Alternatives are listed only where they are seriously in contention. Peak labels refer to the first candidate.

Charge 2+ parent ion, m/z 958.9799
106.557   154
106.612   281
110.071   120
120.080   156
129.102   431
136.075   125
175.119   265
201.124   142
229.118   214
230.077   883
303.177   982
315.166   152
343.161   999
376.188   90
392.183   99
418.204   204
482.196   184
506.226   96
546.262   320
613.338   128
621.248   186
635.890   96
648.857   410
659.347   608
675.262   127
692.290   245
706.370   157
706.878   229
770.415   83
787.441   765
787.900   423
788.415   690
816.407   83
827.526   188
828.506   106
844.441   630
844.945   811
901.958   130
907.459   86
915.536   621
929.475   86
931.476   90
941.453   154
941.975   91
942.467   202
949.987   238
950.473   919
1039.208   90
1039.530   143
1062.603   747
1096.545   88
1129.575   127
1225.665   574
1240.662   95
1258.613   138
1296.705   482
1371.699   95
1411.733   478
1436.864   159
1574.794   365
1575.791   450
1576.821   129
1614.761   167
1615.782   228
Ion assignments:
immonium F: 120.080
immonium Y: 136.075
y1: 175.119
int DI-CO: 201.124
int DI: 229.118
b2: 230.077
y3: 303.177
a3: 315.166
b3: 343.161
int DIY: 392.183
y4: 418.204
b4: 506.226
y5: 546.262
y10++: 613.338
b5: 621.248
y11++: 648.857
y6: 659.347
b6-NH3: 675.262
b6: 692.290
y12++: 706.370
y7-NH3: 770.415
y7: 787.441
y13++: 787.900
y14++: 844.441
y14++ M+1: 844.945
y15++: 901.958
y8: 915.536
parent-NH3++: 950.473
y9: 1062.603
y10: 1225.665
b10: 1258.613
y11: 1296.705
b11: 1371.699
y12: 1411.733
y13: 1574.794
y13 M+1: 1575.791
Best candidate: NDIYDAYFKKLQDAGR (0.99)
Modifications: none
Monoisotopic mass: 1915.9428 Da
Intensity explained: 75%
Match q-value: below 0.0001
Protein's organism: Akkermansia muciniphila
Order not fixed by the main ion series: A14-G15

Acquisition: In terms of species, the sample is from Akkermansia muciniphila ATCC BAA-835. Recorded for this sample: strain: MucT (ATCC BAA-835); material: cells; medium: basal medium; treatment: vehicle control; time: 21 h. Peptides were generated by digestion with trypsin. Run on Orbitrap Exploris 480, fragmented with HCD.